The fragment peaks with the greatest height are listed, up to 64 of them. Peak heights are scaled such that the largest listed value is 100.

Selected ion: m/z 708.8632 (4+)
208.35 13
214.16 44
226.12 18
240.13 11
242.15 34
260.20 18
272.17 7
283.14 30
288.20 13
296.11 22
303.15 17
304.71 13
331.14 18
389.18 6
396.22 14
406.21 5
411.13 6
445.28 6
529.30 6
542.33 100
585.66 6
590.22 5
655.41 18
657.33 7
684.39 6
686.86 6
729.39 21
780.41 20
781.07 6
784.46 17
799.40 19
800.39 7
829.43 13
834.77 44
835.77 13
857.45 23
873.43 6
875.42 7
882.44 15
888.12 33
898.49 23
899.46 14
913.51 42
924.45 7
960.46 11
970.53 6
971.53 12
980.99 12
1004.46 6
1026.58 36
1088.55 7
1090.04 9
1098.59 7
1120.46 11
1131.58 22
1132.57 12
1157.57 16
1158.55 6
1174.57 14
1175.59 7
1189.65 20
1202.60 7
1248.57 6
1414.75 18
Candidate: [+57.0215]-LC[+57.0215]YSSDHEKLKPQYLEELPGQLK
ID confidence: 0.80
Could also be: another sequence or form, probability 0.20
Neutral mass: 2831.424 Da
Explained peaks:
QL-CO internal: 214.16
PQ internal: 226.12
QL internal: 242.15
y2: 260.20
PGQ internal: 283.14
a2: 303.15
b2: 331.14
PQY internal: 389.18
LPGQ internal: 396.22
C[+57.0215]YS internal: 411.13
y4: 445.28
y5: 542.33
y6: 655.41
y20^3+: 780.41
y7: 784.46
y21^3+: 834.77
y22^3+: 888.12
y8: 913.51
b15^2+: 960.46
y9: 1026.58
y10: 1189.65
y12: 1414.75

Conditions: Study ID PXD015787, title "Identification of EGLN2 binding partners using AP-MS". Origin (species): Homo sapiens. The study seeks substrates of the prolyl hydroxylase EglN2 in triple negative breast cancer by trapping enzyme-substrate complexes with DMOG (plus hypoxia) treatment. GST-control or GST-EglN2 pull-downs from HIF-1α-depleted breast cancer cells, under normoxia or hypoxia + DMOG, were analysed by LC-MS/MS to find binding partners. Recorded for this sample: material: cell lysate GST pull-down; extract: GST affinity purification, tryptic peptides. Digest: trypsin. Instrument used: Q Exactive. Fragmentation used: HCD.